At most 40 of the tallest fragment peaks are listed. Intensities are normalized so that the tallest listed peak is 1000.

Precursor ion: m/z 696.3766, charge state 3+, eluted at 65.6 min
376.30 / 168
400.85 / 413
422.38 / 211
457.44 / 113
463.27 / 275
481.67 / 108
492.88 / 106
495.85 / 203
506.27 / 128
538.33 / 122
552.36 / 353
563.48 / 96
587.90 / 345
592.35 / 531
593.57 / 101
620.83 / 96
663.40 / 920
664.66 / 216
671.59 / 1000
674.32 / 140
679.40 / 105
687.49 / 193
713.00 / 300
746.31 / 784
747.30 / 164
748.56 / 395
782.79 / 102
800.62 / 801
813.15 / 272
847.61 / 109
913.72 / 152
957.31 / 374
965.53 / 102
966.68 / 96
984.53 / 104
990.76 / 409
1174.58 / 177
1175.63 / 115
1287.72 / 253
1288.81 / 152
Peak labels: 376.30 (y1+); 400.85 (y5++); 422.38 (b6++); 457.44 (y6++); 463.27 (y2+); 492.88 (y7++); 495.85 (b7++); 552.36 (b8++); 587.90 (b9++); 592.35 (y3+); 663.40 (y4+); 671.59 (y10++); 713.00 (b11++); 746.31 (b5+); 747.30 (b5+ isotope); 748.56 (b12++); 800.62 (y5+); 813.15 (b13++); 847.61 (b14-H2O++); 984.53 (y7+); 1174.58 (b9+); 1175.63 (b9+ isotope); 1287.72 (b10+); 1288.81 (b10+ isotope)
Sequences that fit: {"[TMT6plex]-NSAEDPFIAIHAESK[TMT6plex]": "99%"}
Elemental formula: C87[13C]8H149N21[15N]2O29; Monoisotopic mass: 2086.1101 Da; Mass error: -1.0 ppm; Intensity explained: 76%; Cleavages seen: 10 of 14; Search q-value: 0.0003

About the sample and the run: The sample comes from Homo sapiens. Sample details: material: bronchoalveolar lavage fluid supernatant; mixed groups: active TB pretreatment and end of treatment in one TMT set; extract: albumin and IgG depleted, C18 StageTip fractionated peptides; fraction: fraction 3. Protein digestion was performed with trypsin. Acquisition details: instrument Orbitrap Fusion Lumos, fragmentation CID. Fragments were measured at unit resolution, so match them within 0.5 m/z.